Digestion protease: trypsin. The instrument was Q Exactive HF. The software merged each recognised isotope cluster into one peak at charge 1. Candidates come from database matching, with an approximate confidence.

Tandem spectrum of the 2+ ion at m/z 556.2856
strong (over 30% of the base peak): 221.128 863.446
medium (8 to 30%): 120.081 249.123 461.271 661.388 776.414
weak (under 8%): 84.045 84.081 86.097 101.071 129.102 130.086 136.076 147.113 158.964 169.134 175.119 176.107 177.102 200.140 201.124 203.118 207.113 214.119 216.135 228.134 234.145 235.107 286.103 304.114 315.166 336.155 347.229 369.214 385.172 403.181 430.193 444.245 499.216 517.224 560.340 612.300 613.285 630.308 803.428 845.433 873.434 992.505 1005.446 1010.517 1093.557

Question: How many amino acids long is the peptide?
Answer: Its length is 10 residues.

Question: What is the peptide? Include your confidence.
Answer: TFSDTVNISK [0.99]

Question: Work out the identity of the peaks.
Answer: 84.081 [K-NH3 immonium], 86.097 [L/I immonium], 120.081 [F immonium], 129.102 [y1-H2O], 130.086 [y1-NH3], 147.113 [y1], 200.140 [internal NI-CO], 201.124 [internal TV], 207.113 [internal FS-CO], 214.119 [internal VN], 216.135 [y2-H2O], 221.128 [a2], 228.134 [internal NI], 234.145 [y2], 235.107 [internal FS], 249.123 [b2], 286.103 [internal SDT-H2O], 304.114 [internal SDT], 315.166 [internal TVN], 336.155 [b3], 347.229 [y3], 403.181 [internal SDTV], 430.193 [internal DTVN], 444.245 [y4-NH3], 461.271 [y4], 560.340 [y5], 661.388 [y6], 776.414 [y7], 845.433 [y8-H2O], 863.446 [y8], 992.505 [y9-H2O], 1010.517 [y9]

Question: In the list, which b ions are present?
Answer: b2 and b3.

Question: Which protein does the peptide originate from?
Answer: Putative adhesin (NCAV_1344, A0A2K5AS86), residues 314 to 323.

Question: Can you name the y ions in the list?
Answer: y1, y2, y3, y4, y5, y6, y7, y8 and y9.